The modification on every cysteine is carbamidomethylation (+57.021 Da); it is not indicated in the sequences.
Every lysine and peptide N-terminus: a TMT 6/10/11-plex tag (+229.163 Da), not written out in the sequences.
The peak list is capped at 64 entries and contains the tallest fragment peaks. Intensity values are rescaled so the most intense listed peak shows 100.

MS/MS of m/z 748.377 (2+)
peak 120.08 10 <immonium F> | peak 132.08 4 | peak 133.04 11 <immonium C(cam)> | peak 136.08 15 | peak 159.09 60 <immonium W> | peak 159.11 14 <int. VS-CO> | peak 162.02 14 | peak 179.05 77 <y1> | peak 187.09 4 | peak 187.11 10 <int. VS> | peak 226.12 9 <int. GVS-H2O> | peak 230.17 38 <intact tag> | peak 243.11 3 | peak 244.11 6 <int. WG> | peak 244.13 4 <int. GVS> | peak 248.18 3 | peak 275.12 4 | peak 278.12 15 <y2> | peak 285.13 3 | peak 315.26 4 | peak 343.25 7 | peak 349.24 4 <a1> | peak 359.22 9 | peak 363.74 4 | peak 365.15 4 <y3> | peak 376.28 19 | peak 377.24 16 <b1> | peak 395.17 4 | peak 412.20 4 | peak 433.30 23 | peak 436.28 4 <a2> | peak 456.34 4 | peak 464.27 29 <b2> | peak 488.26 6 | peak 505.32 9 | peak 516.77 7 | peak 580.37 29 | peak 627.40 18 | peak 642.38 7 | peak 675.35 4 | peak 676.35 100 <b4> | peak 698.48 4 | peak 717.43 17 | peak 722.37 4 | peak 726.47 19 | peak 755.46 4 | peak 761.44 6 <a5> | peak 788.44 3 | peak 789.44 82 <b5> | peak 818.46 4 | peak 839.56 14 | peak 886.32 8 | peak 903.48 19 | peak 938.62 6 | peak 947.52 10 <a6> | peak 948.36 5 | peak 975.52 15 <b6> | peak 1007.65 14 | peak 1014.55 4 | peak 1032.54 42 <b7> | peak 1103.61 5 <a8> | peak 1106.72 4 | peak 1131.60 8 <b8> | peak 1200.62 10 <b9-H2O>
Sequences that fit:
- FSPDLWGVSVC: 99%
Modifications: only the fixed ones
Explained intensity: 63%
Backbone bonds with an ion: 9 of 10
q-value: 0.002
Source protein: Glutaminase kidney isoform, mitochondrial (GLS, O94925)
Species: Homo sapiens
Observed mass: 1494.739 Da
Termini: one end was not made by the enzyme

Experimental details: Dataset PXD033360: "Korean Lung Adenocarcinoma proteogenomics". This sample is of Homo sapiens origin. Proteins were digested with trypsin. Acquisition details: instrument Q Exactive, fragmentation HCD.